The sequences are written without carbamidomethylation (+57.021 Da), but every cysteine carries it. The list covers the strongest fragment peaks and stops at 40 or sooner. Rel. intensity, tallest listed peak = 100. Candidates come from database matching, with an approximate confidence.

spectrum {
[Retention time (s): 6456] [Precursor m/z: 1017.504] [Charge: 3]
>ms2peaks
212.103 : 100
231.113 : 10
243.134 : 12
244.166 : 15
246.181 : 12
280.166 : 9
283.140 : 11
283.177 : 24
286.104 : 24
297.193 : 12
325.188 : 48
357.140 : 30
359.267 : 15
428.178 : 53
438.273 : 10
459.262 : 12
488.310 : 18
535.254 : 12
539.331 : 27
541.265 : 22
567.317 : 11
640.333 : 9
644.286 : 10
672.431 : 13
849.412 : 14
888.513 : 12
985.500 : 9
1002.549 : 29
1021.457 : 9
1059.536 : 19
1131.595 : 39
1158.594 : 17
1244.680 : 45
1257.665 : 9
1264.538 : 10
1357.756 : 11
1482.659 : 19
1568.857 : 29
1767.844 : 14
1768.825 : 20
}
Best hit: YGKDATNVGDEGGFAPNILENSEALELVK
How sure: 99%
Chemical formula: C133H208N34O48; Calculated monoisotopic mass: 3049.4880 Da; Explained intensity: 44%; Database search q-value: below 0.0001; Species: Felis catus; Residues the ladder does not order: Y1-A5, T6-V8, G9-D10, E11-G13, F14-A15, P16-N17, S22-E23, A24-L25, V28-K29
Fragment matches: y2 (246.181), int(APN) (283.140), int(PNI) (325.188), y3 (359.267), int(PNIL) (438.273), y4 (488.310), b5 (535.254), int(PNILE) (567.317), y6 (672.431), b8 (849.412), y8 (888.513), y9 (1002.549), b10 (1021.457), y10 (1131.595), y11 (1244.680), b13 (1264.538), y12 (1357.756), b15 (1482.659), y14 (1568.857)

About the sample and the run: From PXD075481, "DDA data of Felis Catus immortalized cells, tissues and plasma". The sample originates from Felis catus. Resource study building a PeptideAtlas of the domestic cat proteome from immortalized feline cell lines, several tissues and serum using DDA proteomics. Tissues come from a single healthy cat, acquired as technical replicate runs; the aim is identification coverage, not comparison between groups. Recorded for this sample: material: brain tissue; health: healthy. The digestion used trypsin. Setup: Q Exactive HF, HCD.